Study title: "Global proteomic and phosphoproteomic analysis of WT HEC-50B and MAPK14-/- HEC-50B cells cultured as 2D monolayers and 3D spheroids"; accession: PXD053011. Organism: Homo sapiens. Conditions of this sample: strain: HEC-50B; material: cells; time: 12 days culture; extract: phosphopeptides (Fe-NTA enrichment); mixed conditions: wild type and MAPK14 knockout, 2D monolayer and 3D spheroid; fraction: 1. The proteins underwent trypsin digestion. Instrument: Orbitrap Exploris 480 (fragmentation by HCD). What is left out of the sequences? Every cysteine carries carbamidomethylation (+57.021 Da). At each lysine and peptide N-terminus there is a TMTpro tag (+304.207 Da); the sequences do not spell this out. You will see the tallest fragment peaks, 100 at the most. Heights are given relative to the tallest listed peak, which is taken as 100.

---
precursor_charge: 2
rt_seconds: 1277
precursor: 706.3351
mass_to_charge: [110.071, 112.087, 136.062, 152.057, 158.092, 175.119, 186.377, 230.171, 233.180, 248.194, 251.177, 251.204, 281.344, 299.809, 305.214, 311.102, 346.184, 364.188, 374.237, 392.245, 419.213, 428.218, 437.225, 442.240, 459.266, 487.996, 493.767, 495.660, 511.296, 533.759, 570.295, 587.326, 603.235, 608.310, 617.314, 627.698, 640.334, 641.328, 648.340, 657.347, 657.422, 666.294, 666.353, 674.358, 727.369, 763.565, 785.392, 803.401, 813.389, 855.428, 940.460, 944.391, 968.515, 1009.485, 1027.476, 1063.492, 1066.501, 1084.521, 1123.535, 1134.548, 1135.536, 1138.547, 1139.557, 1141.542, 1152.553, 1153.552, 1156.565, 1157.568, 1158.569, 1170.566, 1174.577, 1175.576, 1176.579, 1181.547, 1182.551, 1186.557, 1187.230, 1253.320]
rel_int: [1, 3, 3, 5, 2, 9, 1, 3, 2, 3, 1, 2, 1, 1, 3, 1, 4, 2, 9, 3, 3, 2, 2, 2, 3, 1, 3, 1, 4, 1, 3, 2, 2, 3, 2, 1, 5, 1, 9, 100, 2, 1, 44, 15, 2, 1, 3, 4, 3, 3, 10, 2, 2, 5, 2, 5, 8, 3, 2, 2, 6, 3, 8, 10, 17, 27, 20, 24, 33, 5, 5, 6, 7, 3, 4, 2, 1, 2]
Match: S(ph)HESQLGNR (secure)
Theoretical neutral mass: 1410.6577 Da
Share of listed intensity explained: 36%
Backbone bonds with an ion: 7 of 8
Protein match: Kinase suppressor of Ras 1 (KSR1, Q8IVT5)
Position in protein: 311-319
Taxon: Homo sapiens
Observed mass: 1410.656 Da
Residues whose order the peaks leave open: G7-N8
Marked peaks: y1+ 175.12, y3+ 346.18, y4+ 459.27, y5+ 587.33, y6+ 674.36, y7+ 803.40, y8+ 940.46, y1-NH3+ 158.09, y4-NH3+ 442.24, y5-NH3+ 570.30, y7-H2O+ 785.39, b2-H3PO4+ 511.30, b3-H3PO4+ 640.33, b4-H3PO4+ 727.37, b4-H3PO4++ 364.19, b5-H3PO4+ 855.43, b5-H3PO4++ 428.22, b6-H3PO4+ 968.52, precursor-H3PO4++ 657.35, immonium H 110.07, immonium R-NH3 112.09, whole tag 305.21